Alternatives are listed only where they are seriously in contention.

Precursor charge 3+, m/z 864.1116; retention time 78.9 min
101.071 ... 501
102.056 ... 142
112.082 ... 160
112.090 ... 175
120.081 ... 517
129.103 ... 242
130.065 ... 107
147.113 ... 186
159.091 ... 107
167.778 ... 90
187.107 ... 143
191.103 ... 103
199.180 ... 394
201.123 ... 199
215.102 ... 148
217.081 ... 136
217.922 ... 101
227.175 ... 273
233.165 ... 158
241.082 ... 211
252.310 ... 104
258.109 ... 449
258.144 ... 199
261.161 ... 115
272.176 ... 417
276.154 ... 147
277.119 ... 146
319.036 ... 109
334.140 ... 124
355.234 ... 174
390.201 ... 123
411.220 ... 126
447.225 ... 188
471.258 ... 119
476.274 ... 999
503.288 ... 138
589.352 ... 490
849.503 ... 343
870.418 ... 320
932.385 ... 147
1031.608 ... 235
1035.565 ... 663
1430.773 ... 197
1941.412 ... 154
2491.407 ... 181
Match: ILQEDGVDVQETDLGEFIISLEK
Probability: 90%
Chemical formula: C114H184N26O42
Calculated mass: 2589.3061 Da
Source protein: (Fe-S)-binding protein (TPE_1245, S5ZU81)
Residues: 120-142
Observed mass: 2589.313 Da
Order taken from the database: E4-D8, V9-L14, G15-E16, F17-I18, S20-L21
Annotation:
y4+	476.274
y9+	1035.565
imm F	120.081
imm Q	101.071
y5+	589.352
int(QE)	258.109
a2+	199.180
y7+	849.503
b8+	870.418
b2+	227.175
y1-H2O+	129.103
y2-H2O+	258.144
int(IS)	201.123
int(LGEF)	447.225
y1+	147.113
b3+	355.234
int(FI-CO)	233.165
int(VD)	215.102
y2+	276.154
int(EF)	277.119
int(VD-CO)	187.107
imm E	102.056
int(EFII)	503.288
int(TD)	217.081
int(GEF)	334.140
int(EFI)	390.201
int(FI)	261.161

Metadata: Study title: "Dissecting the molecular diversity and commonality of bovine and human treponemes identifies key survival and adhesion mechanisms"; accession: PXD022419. The sample: organism: Treponema pedis; material: cell pellet. The digestion used trypsin. Data acquired on Q Exactive.